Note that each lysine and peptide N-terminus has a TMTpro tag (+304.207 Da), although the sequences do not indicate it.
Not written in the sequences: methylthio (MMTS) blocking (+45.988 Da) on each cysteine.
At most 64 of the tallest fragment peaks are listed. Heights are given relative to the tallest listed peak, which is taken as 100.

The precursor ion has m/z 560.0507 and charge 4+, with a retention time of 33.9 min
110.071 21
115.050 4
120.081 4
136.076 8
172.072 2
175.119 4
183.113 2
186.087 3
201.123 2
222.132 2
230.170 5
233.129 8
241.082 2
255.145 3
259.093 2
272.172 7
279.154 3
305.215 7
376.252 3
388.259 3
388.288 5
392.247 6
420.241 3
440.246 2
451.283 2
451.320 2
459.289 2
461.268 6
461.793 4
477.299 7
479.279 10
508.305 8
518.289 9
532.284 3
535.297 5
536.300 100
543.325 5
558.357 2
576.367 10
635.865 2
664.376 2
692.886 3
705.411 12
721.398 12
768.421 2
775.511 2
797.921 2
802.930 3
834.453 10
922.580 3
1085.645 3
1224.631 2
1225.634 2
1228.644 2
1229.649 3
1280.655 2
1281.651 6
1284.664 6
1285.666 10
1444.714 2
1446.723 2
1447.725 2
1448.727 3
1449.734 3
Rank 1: SSGPYGGGGQYFAKPR (prob. 99%)
Elemental formula: C89[13C]14H155N23[15N]4O28
Calculated mass: 2236.1886 Da
Error: -6.7 ppm
Matched intensity: 58%
Backbone bonds with an ion: 13 of 15
Protein match: Heterogeneous nuclear ribonucleoprotein A1 (HNRNPA1, P09651)
Position in protein: 337-352
Neutral mass: 2236.174 Da
Residues whose order the peaks leave open: G9-Q10, A13-K14
Fragment annotation: internal GG 115.050, imm(F) 120.081, imm(Y) 136.076, internal GGG 172.072, y1 175.119, internal GQ 186.087, y2-NH3 255.145, y2 272.172, cleaved tag 305.215, y4^2 388.259, b1 392.247, a2 451.283, b2-H2O 461.268, y5^2 461.793, b2 479.279, a3 508.305, b3-H2O 518.289, b3 536.300, y6^2 543.325, y8^2 635.865, y9^2 664.376, y10^2 692.886, y11^2 721.398, y4 775.511, y12^2 802.930, y5 922.580, y6 1085.645

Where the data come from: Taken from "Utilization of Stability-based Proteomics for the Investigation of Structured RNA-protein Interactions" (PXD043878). The material is from Homo sapiens. enzyme=trypsin. Fragment spectra were generated by HCD and measured on Orbitrap Exploris 480.